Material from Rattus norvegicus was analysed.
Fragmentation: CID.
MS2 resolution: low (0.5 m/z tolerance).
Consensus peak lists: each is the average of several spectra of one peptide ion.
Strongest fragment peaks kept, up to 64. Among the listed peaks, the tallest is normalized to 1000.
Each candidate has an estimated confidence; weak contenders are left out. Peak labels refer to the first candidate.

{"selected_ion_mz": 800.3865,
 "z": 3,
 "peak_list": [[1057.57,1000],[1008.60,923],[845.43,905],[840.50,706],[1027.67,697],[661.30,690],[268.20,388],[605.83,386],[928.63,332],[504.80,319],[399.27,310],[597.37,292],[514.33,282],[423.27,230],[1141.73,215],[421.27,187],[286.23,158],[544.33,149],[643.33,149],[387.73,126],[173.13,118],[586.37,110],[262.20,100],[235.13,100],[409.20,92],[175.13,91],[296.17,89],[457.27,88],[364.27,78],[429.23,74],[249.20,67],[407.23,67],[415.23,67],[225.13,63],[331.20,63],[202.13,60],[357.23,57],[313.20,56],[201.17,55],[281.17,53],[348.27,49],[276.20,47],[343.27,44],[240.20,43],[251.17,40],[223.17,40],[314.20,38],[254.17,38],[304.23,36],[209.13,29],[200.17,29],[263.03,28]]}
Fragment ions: 175.13 is y1 +R | 262.20 is y2 +S | 399.27 is y3 +H | 200.17 is y3++ | 514.33 is y4 +D | 661.30 is y5 +M[Oxidation] | 331.20 is y5++ | 387.73 is y6++ +I | 845.43 is y7 +A | 423.27 is y7++ | 1008.60 is y8 +Y | 504.80 is y8++ | 586.37 is y9++ +Y | 840.50 is y14++ | 1057.57 is y18++ | 173.13 is b2 +AT | 286.23 is b3 +L | 429.23 is b8++ | 928.63 is b9 +A | 1027.67 is b10 +V | 1141.73 is b11 +N | 643.33 is y5-H2O | 268.20 is b3-H2O | 605.83 is b12-H2O++ | 421.27 is a4
Leading candidate: ATLYALSHAVNSYYAIM[Oxidation]DHSR
P(correct): 99%
Could also be: none
Modified residues: oxidation on M17 | Formula: C106H159N29O33S | Calculated monoisotopic mass: 2398.1376 Da | Intensity explained: 82% | Bond coverage: 16 of 20 | From protein: Apolipoprotein B-100 (Apob, Q7TMA5) | Protein's organism: Rattus norvegicus | Stretches of unproven order: A1-T2, Y4-S7